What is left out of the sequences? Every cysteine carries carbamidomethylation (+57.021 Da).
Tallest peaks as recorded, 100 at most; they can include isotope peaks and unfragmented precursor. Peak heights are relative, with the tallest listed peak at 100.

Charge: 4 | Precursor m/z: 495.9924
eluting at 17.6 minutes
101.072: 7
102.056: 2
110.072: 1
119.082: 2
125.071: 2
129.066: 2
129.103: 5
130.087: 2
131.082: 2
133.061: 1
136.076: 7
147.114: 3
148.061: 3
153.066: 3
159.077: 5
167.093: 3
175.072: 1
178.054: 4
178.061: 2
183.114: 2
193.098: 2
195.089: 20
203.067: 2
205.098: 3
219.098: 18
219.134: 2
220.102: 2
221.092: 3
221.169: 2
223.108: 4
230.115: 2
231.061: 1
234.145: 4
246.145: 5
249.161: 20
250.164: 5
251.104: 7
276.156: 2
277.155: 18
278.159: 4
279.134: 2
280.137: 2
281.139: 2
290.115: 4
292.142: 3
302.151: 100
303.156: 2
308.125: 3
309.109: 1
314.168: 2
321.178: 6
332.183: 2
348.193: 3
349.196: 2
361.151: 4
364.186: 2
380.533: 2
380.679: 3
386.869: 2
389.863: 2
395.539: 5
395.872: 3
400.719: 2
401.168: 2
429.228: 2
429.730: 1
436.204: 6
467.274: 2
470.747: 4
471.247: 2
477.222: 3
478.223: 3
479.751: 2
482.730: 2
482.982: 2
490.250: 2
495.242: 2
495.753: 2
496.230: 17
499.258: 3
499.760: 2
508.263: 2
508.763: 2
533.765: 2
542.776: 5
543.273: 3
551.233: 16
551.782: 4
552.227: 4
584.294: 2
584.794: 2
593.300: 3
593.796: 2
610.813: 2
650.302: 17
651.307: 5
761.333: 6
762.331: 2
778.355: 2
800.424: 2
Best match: RKALESDGTGSTQVDDSSK - near certain
Chemical formula: C78H133N25O35
Theoretical neutral mass: 1979.9396 Da
Error: +0.5 ppm
Share of listed intensity explained: 26%
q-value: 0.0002
Neutral mass: 1979.940 Da
Annotation: 147.114 is y(1) +K | 234.145 is y(2) +S | 321.178 is y(3) +S | 436.204 is y(4) +D | 551.233 is y(5) +D | 650.302 is y(6) +V | 778.355 is y(7) +Q | 800.424 is b(7) | 400.719 is b(7)++ | 429.228 is b(8)++ +G | 479.751 is b(9)++ +T | 508.263 is b(10)++ +G | 551.782 is b(11)++ +S | 129.103 is y(1)-H2O | 130.087 is y(1)-NH3 | 761.333 is y(7)-NH3 | 380.679 is y(7)-H2O++ | 470.747 is b(9)-H2O++ | 499.258 is b(10)-H2O++ | 542.776 is b(11)-H2O++ | 593.300 is b(12)-H2O++ | 101.072 is immonium Q | 102.056 is immonium E | 429.730 is b(8)++ M+1 | 471.247 is b(9)-H2O++ M+1 | 499.760 is b(10)-H2O++ M+1 | 508.763 is b(10)++ M+1 | 543.273 is b(11)-H2O++ M+1 | 593.796 is b(12)-H2O++ M+1 | 651.307 is y(6) M+1 | 762.331 is y(7)-NH3 M+1

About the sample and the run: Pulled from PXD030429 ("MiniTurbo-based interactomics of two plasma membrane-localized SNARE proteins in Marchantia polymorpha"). The specimen is from Marchantia polymorpha. enzyme=trypsin. Peptides were fragmented with HCD and the spectra were recorded on Q Exactive.